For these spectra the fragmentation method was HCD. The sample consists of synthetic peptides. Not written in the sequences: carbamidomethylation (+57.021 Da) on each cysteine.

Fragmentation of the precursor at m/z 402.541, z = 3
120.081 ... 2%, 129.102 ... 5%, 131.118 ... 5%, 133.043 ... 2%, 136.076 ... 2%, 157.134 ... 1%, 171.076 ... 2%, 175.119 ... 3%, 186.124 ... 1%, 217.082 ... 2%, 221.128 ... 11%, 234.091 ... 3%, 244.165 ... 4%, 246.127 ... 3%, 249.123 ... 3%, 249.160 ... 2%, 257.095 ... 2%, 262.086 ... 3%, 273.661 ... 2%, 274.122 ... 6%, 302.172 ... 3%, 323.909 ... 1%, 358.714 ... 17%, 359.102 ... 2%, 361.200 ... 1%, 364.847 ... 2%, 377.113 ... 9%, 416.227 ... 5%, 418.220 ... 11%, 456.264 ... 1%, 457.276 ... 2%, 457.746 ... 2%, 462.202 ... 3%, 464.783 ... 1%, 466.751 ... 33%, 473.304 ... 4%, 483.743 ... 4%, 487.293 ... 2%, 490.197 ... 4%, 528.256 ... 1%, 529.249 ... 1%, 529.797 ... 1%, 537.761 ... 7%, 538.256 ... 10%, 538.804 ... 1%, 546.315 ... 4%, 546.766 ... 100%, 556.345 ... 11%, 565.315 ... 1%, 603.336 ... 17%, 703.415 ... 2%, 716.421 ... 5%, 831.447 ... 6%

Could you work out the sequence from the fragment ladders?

The 3+ precursor at m/z 402.541 corresponds to a neutral mass of 1204.601 Da.

y series, read from the C-terminus, starting from water plus a proton (19.018):
y1 175.119: +156.101 = R
y2 361.200: +186.081 = W
y3 418.220: +57.020 = G
y4 546.315: +128.095 = K
y5 603.336: +57.021 = G
y6 716.421: +113.085 = L/I
y7 831.447: +115.026 = D
Between the last y ion and the whole peptide (MH+): 374.16 = a gap, left open

b series, read from the N-terminus, beginning at a proton (1.007):
b2 274.122: +273.115 = a gap that may be C(+57.02) + L/I, or S + W (this step gives no order)
b4 490.197: +216.075 = a gap that may be D + T, or E + S (this step gives no order)

Given the precursor mass, the b ion at 274.122 and the y ion at 831.447 break bonds that are 101.05 apart: T

What the steps support is <gap 273.115>TDLGKGWR; they leave the rest open. Mass does not tell L from I, so L stands for either.

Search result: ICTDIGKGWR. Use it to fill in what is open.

IC(+57.02) accounts for the 273.115 gap (calc. 273.115).
Peptide mass: 1204.602 Da (calculated).

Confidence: very strong, 99%
Marked peaks:
m/z 133.043: imm. C(cam)
m/z 175.119: y1+
m/z 186.124: int GK
m/z 217.082: int TD
m/z 234.091: int CT-CO
m/z 246.127: a2+
m/z 262.086: int CT
m/z 273.661: y4++
m/z 274.122: b2+
m/z 302.172: y5++
m/z 358.714: y6++
m/z 359.102: int CTD-H2O
m/z 361.200: y2+
m/z 364.847: y9+++
m/z 377.113: int CTD
m/z 416.227: y7++
m/z 418.220: y3+
m/z 457.746: y8-H2O++
m/z 462.202: a4+
m/z 466.751: y8++
m/z 490.197: b4+
m/z 537.761: y9-H2O++
m/z 538.256: y9-NH3++
m/z 546.315: y4+
m/z 546.766: y9++
m/z 603.336: y5+
m/z 716.421: y6+
m/z 831.447: y7+